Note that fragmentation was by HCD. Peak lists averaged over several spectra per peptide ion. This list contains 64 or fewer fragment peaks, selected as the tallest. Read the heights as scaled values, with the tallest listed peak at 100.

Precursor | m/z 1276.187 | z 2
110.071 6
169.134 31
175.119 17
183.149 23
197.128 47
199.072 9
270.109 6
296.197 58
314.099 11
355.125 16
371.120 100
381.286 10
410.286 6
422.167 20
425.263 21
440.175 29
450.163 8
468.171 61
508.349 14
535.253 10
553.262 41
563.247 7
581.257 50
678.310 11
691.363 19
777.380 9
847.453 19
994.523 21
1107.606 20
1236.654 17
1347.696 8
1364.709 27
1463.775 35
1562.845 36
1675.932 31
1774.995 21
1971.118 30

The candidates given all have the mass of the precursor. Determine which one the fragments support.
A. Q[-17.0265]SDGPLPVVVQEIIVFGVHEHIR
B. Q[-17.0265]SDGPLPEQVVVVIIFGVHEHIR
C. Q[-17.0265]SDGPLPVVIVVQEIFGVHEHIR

Answer: C
Looking at matched b and y ions, we get 15 for A, 13 for B and 20 for C.

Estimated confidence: very high
Explained peaks:
  110.071 imm(H)
  169.134 int PV-CO
  175.119 y1
  197.128 int PV
  199.072 b2
  270.109 int DGP
  296.197 int PVV
  314.099 b3
  371.120 b4
  425.263 y3
  440.175 a5
  450.163 b5-H2O
  468.171 b5
  508.349 int PVVIV
  553.262 a6
  563.247 b6-H2O
  581.257 b6
  678.310 b7
  691.363 y5
  777.380 b8
  847.453 y7
  994.523 y8
  1107.606 y9
  1236.654 y10
  1364.709 y11
  1463.775 y12
  1562.845 y13
  1675.932 y14
  1774.995 y15
  1971.118 y17